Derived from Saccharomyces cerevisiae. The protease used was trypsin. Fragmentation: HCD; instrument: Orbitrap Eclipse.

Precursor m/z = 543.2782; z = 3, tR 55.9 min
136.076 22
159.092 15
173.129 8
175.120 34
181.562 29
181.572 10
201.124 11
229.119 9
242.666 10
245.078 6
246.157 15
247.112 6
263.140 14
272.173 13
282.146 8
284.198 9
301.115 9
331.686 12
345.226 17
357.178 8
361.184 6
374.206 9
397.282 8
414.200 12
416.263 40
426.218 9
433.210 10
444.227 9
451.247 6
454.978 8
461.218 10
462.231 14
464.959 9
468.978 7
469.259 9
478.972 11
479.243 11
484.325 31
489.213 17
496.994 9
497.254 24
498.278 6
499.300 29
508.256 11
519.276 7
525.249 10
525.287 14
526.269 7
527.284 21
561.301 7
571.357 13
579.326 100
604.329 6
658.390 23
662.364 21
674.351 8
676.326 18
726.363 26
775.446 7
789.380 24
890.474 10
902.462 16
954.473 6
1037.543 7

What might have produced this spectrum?
1) IDQK(ac)FDLM(ox)YAK(ac)R - highly likely

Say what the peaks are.
immonium Y = 136.076, y1 = 175.120, a2 = 201.124, b2 = 229.119, y2 = 345.226, b3 = 357.178, int DQK(ac) = 414.200, y3 = 416.263, int K(ac)FD = 433.210, b8++ = 525.249, b4 = 527.284, y4 = 579.326, y5-CH4SO = 662.364, b5 = 674.351, y5 = 726.363, y6-CH4SO = 775.446, b6 = 789.380, y7-CH4SO = 890.474, b7 = 902.462, y7 = 954.473, y8-CH4SO = 1037.543